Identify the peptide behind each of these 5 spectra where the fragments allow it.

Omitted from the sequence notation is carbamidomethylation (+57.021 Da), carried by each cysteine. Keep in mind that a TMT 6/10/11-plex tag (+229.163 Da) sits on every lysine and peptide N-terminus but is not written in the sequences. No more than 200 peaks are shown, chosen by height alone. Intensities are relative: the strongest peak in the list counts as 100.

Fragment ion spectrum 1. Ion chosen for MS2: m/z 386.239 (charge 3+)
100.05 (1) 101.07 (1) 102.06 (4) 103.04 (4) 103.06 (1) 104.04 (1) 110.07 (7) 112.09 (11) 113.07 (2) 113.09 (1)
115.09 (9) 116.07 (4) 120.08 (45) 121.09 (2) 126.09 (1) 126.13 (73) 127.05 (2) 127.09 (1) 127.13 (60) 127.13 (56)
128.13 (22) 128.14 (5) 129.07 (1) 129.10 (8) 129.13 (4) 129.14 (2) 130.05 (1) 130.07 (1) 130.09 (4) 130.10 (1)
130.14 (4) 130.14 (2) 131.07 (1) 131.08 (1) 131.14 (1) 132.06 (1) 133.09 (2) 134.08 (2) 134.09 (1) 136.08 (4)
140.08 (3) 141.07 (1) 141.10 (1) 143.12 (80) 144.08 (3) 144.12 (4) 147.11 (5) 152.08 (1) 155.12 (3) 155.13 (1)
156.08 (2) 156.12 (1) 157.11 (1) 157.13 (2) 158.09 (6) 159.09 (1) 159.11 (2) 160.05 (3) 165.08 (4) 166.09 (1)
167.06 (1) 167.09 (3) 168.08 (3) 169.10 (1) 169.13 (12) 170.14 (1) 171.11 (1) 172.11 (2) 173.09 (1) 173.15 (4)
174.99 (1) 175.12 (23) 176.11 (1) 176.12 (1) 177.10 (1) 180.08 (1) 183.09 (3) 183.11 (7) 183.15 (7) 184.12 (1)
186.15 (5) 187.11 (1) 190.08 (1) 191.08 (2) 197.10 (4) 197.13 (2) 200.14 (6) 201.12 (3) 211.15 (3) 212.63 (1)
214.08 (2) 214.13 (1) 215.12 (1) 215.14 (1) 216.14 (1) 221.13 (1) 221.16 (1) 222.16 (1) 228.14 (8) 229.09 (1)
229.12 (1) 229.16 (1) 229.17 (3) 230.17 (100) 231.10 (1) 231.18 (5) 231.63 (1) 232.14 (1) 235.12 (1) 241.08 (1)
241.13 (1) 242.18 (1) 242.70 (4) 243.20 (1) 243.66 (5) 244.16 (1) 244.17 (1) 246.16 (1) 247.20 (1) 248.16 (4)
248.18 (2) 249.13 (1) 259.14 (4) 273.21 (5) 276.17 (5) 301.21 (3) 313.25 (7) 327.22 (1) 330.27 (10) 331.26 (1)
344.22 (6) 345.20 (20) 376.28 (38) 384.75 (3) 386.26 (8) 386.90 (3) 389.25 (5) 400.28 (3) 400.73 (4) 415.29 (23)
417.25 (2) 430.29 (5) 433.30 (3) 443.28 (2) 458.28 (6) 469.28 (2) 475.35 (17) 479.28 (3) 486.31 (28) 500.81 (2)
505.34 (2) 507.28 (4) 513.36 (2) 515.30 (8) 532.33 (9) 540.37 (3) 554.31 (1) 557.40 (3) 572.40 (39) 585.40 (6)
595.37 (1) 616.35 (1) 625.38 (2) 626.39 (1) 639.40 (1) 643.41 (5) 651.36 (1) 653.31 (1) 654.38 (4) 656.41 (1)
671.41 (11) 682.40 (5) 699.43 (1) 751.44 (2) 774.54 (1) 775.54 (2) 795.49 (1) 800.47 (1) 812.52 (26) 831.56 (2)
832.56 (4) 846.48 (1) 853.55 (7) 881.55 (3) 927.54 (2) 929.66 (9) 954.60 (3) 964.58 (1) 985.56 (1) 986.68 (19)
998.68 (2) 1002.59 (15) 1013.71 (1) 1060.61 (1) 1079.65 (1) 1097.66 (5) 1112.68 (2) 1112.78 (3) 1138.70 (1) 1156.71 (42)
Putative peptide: DLGRPITR (prob. 99%)
Protein's organism: Cupriavidus necator
Observed mass: 1155.695 Da
Cleavage: one end was not made by the enzyme
Fragment annotation: 112.09 -> imm. R-NH3, 113.09 -> imm. R-NH3 13C, 126.13 -> reporter, 127.13 -> reporter, 127.13 -> reporter, 128.13 -> reporter, 128.14 -> reporter, 129.13 -> reporter, 129.14 -> reporter, 130.14 -> reporter, 130.14 -> reporter, 131.14 -> reporter, 157.11 -> y1-H2O, 158.09 -> y1-NH3, 175.12 -> y1, 176.12 -> y1 13C, 230.17 -> tag ion, 231.18 -> tag ion 13C, 243.66 -> y4²⁺, 244.16 -> y4²⁺ 13C, 259.14 -> y2-NH3, 276.17 -> y2, 345.20 -> b1, 389.25 -> y3, 430.29 -> a2, 458.28 -> b2, 469.28 -> y4-NH3, 486.31 -> y4, 515.30 -> b3, 625.38 -> y5-NH3, 626.39 -> y5-NH3 13C, 643.41 -> a4, 654.38 -> b4-NH3, 671.41 -> b4, 682.40 -> y6-NH3, 699.43 -> y6, 751.44 -> b5-NH3, 795.49 -> y7-NH3, 812.52 -> y7, 853.55 -> a6, 881.55 -> b6, 964.58 -> b7-H2O, 1156.71 -> precursor

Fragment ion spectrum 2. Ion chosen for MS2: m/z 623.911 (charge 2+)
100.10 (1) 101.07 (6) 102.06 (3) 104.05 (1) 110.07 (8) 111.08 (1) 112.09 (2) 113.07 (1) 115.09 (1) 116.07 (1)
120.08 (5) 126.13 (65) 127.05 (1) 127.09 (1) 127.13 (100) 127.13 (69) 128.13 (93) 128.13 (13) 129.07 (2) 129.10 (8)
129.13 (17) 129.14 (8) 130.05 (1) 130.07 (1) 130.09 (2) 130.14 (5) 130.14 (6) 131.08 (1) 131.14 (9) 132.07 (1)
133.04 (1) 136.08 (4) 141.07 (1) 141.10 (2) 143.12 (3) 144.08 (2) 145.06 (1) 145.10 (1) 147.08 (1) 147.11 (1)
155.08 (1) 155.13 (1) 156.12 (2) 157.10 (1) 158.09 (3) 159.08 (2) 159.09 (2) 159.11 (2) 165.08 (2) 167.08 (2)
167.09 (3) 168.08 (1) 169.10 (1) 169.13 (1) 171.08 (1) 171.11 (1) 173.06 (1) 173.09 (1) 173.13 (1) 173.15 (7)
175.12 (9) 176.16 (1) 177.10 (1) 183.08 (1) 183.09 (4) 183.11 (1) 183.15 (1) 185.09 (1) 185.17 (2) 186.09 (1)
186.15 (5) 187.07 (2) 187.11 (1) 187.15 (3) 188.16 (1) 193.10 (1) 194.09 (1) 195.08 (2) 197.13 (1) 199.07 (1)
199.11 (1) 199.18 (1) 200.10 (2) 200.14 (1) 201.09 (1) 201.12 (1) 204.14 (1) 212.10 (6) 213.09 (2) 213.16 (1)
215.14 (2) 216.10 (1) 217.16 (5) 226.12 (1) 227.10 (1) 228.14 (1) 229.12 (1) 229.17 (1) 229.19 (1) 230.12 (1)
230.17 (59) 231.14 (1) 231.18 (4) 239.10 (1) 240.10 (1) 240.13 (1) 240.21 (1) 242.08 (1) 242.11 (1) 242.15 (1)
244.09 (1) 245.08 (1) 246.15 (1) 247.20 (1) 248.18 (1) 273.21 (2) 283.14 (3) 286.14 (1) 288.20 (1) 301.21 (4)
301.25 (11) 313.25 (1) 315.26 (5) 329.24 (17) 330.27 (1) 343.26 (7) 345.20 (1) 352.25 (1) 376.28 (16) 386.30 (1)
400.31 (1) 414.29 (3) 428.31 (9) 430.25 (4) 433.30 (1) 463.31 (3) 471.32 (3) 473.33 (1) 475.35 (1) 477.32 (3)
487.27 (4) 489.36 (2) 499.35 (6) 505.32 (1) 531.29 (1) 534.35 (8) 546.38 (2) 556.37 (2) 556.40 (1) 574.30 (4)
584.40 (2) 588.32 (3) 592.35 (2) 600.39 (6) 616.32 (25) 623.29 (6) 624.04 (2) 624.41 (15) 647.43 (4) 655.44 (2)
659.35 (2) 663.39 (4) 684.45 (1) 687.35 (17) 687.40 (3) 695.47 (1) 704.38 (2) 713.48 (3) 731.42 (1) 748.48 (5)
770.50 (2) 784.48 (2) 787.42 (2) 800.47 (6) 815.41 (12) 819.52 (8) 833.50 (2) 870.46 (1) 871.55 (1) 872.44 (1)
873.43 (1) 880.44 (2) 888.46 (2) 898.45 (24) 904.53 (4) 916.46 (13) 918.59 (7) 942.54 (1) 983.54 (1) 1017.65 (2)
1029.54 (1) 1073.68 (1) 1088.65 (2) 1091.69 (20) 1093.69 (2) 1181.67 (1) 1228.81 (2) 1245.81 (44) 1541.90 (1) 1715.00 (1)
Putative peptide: VVATLGTK (prob. 99%)
Protein's organism: Cupriavidus necator
Observed mass: 1245.807 Da
Cleavage: one end was not made by the enzyme
Fragment annotation: 126.13 -> reporter, 127.13 -> reporter, 127.13 -> reporter, 128.13 -> reporter, 128.13 -> reporter, 129.13 -> reporter, 129.14 -> reporter, 130.14 -> reporter, 130.14 -> reporter, 131.14 -> reporter, 230.17 -> tag ion, 231.18 -> tag ion 13C, 301.25 -> a1, 329.24 -> b1, 376.28 -> y1, 400.31 -> a2, 428.31 -> b2, 477.32 -> y2, 499.35 -> b3, 534.35 -> y3, 600.39 -> b4, 647.43 -> y4, 695.47 -> b5-H2O, 713.48 -> b5, 748.48 -> y5, 770.50 -> b6, 819.52 -> y6, 871.55 -> b7, 918.59 -> y7

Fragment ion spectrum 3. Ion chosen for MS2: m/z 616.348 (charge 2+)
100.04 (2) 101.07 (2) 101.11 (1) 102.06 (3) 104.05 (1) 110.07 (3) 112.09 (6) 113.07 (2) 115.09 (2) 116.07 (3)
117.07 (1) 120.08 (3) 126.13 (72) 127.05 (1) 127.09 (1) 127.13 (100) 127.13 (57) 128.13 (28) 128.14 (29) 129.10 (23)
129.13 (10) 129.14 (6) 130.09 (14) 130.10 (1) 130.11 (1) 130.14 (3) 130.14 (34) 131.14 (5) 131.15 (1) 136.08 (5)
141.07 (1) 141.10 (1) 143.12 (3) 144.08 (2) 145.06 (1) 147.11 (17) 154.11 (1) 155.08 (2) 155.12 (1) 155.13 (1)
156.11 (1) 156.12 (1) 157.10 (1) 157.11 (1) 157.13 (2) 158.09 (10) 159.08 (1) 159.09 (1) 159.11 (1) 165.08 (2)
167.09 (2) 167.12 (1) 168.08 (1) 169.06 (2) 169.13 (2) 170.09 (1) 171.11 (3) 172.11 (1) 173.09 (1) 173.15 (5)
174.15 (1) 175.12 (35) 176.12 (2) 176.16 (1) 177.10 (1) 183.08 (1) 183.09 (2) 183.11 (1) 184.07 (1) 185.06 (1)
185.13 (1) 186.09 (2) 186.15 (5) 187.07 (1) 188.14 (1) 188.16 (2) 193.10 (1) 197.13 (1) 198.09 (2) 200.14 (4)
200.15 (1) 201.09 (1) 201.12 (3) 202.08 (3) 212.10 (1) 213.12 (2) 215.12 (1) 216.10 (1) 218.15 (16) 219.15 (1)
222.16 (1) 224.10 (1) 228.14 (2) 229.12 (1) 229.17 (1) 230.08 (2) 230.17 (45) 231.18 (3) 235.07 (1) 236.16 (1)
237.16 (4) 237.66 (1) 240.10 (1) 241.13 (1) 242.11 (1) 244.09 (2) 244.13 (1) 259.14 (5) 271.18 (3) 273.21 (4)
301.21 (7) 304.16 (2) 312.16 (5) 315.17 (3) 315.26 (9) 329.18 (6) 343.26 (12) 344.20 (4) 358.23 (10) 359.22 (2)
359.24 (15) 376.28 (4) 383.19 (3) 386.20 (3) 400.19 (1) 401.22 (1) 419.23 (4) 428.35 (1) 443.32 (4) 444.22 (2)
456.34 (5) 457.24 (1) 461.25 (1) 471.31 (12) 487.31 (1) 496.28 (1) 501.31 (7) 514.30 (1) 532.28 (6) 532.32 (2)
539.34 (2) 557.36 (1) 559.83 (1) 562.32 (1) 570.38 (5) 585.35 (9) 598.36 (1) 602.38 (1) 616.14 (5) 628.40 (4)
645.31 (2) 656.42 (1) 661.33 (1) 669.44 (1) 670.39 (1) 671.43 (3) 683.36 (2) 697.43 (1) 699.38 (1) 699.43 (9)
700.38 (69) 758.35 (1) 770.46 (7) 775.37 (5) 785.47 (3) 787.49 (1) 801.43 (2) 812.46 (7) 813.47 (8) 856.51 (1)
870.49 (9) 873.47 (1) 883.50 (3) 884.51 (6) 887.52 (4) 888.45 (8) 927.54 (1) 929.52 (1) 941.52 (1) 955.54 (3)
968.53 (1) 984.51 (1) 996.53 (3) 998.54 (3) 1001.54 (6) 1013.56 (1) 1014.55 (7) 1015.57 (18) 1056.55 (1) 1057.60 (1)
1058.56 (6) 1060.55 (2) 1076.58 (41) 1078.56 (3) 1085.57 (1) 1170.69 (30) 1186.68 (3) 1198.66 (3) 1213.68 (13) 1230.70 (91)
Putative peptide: LINEANATR via the M+1 peak (prob. 90%)
Protein's organism: Cupriavidus necator
Observed mass: 1230.681 Da (M+1 peak)
Fragment annotation: 102.06 -> imm. E, 112.09 -> imm. R-NH3, 126.13 -> reporter, 127.13 -> reporter, 127.13 -> reporter, 128.13 -> reporter, 128.14 -> reporter, 129.13 -> reporter, 129.14 -> reporter, 130.14 -> reporter, 130.14 -> reporter, 131.14 -> reporter, 131.15 -> reporter, 157.11 -> y1-H2O, 158.09 -> y1-NH3, 175.12 -> y1, 176.12 -> y1 13C, 230.17 -> tag ion, 231.18 -> tag ion 13C, 259.14 -> y2-NH3, 315.26 -> a1, 343.26 -> b1, 428.35 -> a2, 444.22 -> y4-NH3, 456.34 -> b2, 461.25 -> y4, 532.28 -> y5, 570.38 -> b3, 661.33 -> y6, 671.43 -> a4, 699.43 -> b4, 758.35 -> y7-NH3, 770.46 -> b5, 775.37 -> y7, 856.51 -> a6, 884.51 -> b6, 888.45 -> y8, 927.54 -> a7, 955.54 -> b7, 1230.70 -> precursor

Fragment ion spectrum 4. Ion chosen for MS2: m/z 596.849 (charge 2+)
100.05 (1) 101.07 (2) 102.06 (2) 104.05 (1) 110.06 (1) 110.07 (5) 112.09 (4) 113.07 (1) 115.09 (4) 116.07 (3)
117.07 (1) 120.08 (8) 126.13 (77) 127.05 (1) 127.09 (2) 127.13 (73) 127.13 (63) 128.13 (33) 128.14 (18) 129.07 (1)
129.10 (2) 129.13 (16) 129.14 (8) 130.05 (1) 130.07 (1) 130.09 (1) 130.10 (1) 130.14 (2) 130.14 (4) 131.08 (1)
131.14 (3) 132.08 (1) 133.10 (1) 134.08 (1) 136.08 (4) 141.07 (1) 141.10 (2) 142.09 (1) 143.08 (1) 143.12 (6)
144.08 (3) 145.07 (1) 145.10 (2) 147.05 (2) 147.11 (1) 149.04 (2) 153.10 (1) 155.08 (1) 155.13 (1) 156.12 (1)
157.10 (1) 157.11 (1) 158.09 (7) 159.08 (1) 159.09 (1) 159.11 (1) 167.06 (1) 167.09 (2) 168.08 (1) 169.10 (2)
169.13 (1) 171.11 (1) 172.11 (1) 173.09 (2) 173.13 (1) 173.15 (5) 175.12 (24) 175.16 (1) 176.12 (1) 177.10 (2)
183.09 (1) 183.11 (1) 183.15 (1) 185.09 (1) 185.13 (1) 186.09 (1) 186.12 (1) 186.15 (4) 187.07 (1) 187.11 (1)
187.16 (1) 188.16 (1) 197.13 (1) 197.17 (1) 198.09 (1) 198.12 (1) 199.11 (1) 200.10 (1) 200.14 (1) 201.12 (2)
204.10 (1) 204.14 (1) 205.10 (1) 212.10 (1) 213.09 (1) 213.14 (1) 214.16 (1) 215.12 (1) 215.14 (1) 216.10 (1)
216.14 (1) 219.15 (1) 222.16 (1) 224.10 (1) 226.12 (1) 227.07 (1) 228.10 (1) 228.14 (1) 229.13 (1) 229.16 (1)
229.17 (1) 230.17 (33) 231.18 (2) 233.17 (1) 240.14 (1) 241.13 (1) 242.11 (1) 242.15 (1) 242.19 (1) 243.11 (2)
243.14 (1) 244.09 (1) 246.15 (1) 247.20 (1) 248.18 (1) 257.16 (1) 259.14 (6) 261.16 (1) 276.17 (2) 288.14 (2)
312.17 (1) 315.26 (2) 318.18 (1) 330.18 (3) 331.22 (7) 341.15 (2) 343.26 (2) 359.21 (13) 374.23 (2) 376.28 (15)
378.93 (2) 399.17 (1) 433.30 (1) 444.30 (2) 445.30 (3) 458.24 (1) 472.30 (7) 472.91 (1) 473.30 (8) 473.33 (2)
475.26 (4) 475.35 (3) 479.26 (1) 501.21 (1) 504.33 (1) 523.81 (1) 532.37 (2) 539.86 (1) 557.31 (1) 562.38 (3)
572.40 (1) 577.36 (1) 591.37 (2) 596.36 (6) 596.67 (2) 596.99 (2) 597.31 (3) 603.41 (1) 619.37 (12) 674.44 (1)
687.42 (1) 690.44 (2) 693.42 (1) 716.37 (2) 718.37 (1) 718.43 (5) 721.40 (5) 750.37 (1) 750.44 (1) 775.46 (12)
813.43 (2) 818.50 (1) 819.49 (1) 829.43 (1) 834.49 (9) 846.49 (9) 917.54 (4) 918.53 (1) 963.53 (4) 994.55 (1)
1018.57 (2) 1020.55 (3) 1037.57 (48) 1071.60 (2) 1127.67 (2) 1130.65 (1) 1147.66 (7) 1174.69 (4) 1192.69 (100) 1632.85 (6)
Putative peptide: Q(+0.98)LFVGAATR (prob. 99%)
Protein's organism: Cupriavidus necator
Observed mass: 1191.683 Da
Fragment annotation: 112.09 -> imm. R-NH3, 120.08 -> imm. F, 126.13 -> reporter, 127.13 -> reporter, 127.13 -> reporter, 128.13 -> reporter, 128.14 -> reporter, 129.13 -> reporter, 129.14 -> reporter, 130.14 -> reporter, 130.14 -> reporter, 131.14 -> reporter, 157.11 -> y1-H2O, 158.09 -> y1-NH3, 175.12 -> y1, 176.12 -> y1 13C, 200.10 -> int(GAA), 228.14 -> int(VGA), 229.13 -> y5-H2O²⁺, 230.17 -> tag ion, 231.18 -> tag ion 13C, 259.14 -> y2-NH3, 276.17 -> y2, 330.18 -> y3-NH3, 331.22 -> a1, 359.21 -> b1, 444.30 -> a2, 458.24 -> y5-NH3, 472.30 -> b2, 475.26 -> y5, 557.31 -> y6-NH3, 591.37 -> a3, 619.37 -> b3, 690.44 -> a4, 718.43 -> b4, 721.40 -> y7, 775.46 -> b5, 818.50 -> a6, 834.49 -> y8, 846.49 -> b6, 917.54 -> b7, 1192.69 -> precursor

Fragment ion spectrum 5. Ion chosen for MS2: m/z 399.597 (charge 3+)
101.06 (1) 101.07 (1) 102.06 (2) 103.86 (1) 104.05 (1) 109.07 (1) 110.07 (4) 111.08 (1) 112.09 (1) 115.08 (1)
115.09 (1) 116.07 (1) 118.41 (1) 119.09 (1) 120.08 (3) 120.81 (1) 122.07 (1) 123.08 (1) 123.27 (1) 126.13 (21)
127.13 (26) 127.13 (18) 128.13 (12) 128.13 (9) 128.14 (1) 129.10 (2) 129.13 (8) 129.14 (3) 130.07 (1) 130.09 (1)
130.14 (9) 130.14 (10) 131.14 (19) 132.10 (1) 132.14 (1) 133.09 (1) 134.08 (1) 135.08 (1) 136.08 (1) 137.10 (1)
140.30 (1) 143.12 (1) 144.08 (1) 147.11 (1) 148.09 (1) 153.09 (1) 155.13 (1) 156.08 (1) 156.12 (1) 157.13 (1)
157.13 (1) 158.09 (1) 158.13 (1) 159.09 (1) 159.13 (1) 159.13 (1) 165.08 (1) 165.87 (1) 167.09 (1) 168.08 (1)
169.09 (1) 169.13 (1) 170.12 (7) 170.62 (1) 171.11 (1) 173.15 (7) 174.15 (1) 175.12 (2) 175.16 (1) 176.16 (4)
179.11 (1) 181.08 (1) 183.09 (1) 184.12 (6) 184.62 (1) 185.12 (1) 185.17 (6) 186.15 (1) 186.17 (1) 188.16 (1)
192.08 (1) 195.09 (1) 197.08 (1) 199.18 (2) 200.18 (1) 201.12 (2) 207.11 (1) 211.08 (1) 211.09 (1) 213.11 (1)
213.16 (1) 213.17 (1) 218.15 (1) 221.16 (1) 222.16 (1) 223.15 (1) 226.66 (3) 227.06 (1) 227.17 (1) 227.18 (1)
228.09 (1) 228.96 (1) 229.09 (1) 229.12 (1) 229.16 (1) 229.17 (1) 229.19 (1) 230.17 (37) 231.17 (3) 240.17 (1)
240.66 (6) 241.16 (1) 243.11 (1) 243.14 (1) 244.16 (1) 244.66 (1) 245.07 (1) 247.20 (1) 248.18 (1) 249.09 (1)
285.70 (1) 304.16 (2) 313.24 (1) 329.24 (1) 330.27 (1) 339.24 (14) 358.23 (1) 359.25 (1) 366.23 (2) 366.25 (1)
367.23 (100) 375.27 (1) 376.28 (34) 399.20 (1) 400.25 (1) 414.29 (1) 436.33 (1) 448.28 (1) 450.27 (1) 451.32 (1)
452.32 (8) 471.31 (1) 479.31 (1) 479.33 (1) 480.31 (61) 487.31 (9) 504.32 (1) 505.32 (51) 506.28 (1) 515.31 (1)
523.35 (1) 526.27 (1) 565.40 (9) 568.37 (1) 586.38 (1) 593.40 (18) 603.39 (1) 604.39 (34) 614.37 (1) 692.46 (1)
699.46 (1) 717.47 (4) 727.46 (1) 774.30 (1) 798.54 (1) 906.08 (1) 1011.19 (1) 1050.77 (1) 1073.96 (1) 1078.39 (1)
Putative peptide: unidentified
Observed mass: 1195.769 Da

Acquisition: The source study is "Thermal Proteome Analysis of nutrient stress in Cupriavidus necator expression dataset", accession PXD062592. The sample analysed here came from Cupriavidus necator H16. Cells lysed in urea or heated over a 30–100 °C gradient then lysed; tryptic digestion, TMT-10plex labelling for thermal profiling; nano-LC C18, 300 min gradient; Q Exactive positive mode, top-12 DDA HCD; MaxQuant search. The sample was digested using trypsin. Instrument for these spectra: Q Exactive. The software merged each recognised isotope cluster into one peak at charge 1.